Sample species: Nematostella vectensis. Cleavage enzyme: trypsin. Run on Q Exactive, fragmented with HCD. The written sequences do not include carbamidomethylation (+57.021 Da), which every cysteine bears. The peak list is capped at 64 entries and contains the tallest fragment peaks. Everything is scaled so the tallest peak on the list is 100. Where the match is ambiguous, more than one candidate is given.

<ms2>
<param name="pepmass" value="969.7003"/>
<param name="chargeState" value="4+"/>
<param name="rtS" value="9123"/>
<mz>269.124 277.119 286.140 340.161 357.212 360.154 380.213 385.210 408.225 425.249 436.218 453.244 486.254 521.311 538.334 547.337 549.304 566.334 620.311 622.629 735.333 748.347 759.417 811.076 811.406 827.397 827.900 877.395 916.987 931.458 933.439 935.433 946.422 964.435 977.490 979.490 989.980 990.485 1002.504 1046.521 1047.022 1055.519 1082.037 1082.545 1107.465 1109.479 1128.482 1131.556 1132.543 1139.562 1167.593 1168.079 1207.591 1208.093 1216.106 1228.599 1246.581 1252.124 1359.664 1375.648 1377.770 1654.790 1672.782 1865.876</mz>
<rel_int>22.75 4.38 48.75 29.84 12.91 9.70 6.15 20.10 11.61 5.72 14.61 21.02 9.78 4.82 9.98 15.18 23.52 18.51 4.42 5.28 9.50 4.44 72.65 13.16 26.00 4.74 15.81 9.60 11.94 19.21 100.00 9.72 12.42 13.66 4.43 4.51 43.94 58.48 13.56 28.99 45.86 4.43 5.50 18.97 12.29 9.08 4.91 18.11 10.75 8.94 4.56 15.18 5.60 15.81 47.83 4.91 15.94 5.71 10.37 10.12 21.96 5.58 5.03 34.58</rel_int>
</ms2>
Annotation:
| m/z | ion |
|---|---|
| 547.34 | y(4) |
| 759.42 | y(6) |
| 380.21 | y(6)²⁺ |
| 931.46 | y(8) |
| 1002.50 | y(9) |
| 1131.56 | y(10) |
| 1246.58 | y(11) |
| 1359.66 | y(12) |
| 827.40 | y(14)²⁺ |
| 1865.88 | y(16) |
| 933.44 | y(16)²⁺ |
| 622.63 | y(16)³⁺ |
| 989.98 | y(17)²⁺ |
| 1046.52 | y(18)²⁺ |
| 1082.04 | y(19)²⁺ |
| 1167.59 | y(21)²⁺ |
| 1216.11 | y(22)²⁺ |
| 811.08 | y(22)³⁺ |
| 286.14 | b(3) |
| 385.21 | b(4) |
| 486.25 | b(5) |
| 748.35 | b(7) |
| 877.40 | b(8) |
| 964.44 | b(9) |
| 1207.59 | y(22)-NH3²⁺ |
| 946.42 | b(9)-H2O |
| 1109.48 | b(10)-H2O |
| 357.21 | a(4) |
| 269.12 | internal-PGN |
| 277.12 | internal-FE |
| 340.16 | internal-APGN |
| 360.15 | internal-PDF |
| 453.24 | internal-PGNAL |
| 566.33 | internal-PGNALL |
| 620.31 | internal-PDFFL |
| 735.33 | internal-PDFFLD |
| 811.41 | y(22)³⁺ M+1 |
| 990.49 | y(17)²⁺ M+1 |
| 1047.02 | y(18)²⁺ M+1 |
| 1208.09 | y(22)-NH3²⁺ M+1 |
Proposed sequence: DIGVTDFESYSCAPGNALLPDFFLDEAGDPDKLMR
Conf.: very strong
Other candidates: none found
Intensity explained: 78%
Backbone bonds with an ion: 20 of 34
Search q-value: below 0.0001
Protein match: Hydroxysteroid dehydrogenase-like protein 2 (NEMVEDRAFT_v1g184356, A7S138)
Protein's organism: Nematostella vectensis
Residues whose order the peaks leave open: D1-G3, D6-F7, Y10-A13, G15-N16, P20-D21, G28-D29, P30-D31, K32-R35